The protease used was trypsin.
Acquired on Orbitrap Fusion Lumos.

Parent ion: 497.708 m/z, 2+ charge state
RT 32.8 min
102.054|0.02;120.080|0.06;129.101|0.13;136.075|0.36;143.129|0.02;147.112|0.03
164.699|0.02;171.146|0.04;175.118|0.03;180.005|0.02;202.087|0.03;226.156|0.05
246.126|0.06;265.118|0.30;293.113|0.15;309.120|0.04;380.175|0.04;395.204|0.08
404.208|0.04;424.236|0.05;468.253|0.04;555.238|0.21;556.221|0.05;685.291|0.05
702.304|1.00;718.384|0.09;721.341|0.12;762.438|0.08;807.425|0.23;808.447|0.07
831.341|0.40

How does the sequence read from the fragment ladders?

The neutral mass calculated from the precursor m/z 497.708 and charge 2+ is 993.401 Da.

Reading from the C-terminal end, the y series starts at water plus a proton (19.018):
y1 175.118: +156.100 = R
y3 395.204: +220.086 = possibly G + Y (order not shown)
y4 555.238: +160.034 = C(+57.02)
y5 702.304: +147.066 = F
y6 831.341: +129.037 = E
Mass difference, last y ion to MH+: 163.07 = Y

So far the sequence reads YEFC[+57.0215][220.086]R, with masses in place of the unread parts.

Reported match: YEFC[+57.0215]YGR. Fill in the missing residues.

220.086 Da is YG, whose residues add up to 220.085.
Peptide mass: 993.401 Da (calculated).

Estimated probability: 99%
Assignments: 102.054 -> immonium E; 120.080 -> immonium F; 136.075 -> immonium Y; 175.118 -> y1; 265.118 -> a2; 293.113 -> b2; 395.204 -> y3; 555.238 -> y4; 702.304 -> y5; 831.341 -> y6